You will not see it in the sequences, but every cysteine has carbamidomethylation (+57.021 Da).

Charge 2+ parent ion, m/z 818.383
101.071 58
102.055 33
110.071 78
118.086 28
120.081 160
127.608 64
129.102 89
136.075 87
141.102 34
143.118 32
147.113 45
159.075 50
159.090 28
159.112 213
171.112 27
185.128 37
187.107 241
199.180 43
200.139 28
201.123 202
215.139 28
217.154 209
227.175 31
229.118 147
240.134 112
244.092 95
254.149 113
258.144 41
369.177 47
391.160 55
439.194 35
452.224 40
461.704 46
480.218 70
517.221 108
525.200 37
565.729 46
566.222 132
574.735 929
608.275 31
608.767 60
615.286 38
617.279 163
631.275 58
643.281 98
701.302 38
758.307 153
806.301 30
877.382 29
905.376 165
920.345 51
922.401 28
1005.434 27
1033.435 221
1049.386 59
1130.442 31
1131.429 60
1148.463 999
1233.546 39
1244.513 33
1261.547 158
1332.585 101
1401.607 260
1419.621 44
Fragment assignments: b9 (1148.463), b9²⁺ (574.735), b12-H2O (1401.607), internal-SV (187.107), b8 (1033.435), internal-SV-CO (159.112), y2 (217.154), a2 (201.123), b7 (905.376), F immonium (120.081), b10 (1261.547), b6 (758.307), b2 (229.118), b9-NH3²⁺ (566.222), internal-ASV-H2O (240.134), b8²⁺ (517.221), b11 (1332.585), b5 (643.281), internal-EN (244.092), Y immonium (136.075), H immonium (110.071), b4 (480.218), b9-NH3 (1131.429), b10²⁺ (631.275), Q immonium (101.071), internal-DFQ (391.160), internal-AS (159.075), b9-H2O²⁺ (565.729), b12 (1419.621), internal-ASV (258.144), a4 (452.224), a10 (1233.546), b12-H2O²⁺ (701.302), a5 (615.286), internal-IA (185.128), E immonium (102.055), b10-NH3 (1244.513), b9-H2O (1130.442), a7 (877.382), y1 (118.086), a8 (1005.434)
Rank 1: VENHYDFQDIASVV (confident)
Modified residues: none
Share of listed intensity explained: 83%
Cleavages seen: 11 of 13
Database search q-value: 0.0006
Protein match: Synapsin-2 (SYN2, Q92777)
Residues: 282-295
Species: Homo sapiens
Neutral mass: 1634.751 Da
Specificity: one end was not made by the enzyme
Stretches of unproven order: V1-E2, N3-H4

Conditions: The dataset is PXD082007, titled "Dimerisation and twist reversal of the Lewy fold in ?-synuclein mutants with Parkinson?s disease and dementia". The sample under study is from Homo sapiens. Conditions of this sample: material: brain; extract: sarkosyl-insoluble fraction; method: label-free LC-MS/MS, Q Exactive Plus. Proteolytic enzyme: trypsin. Fragmentation was done with HCD.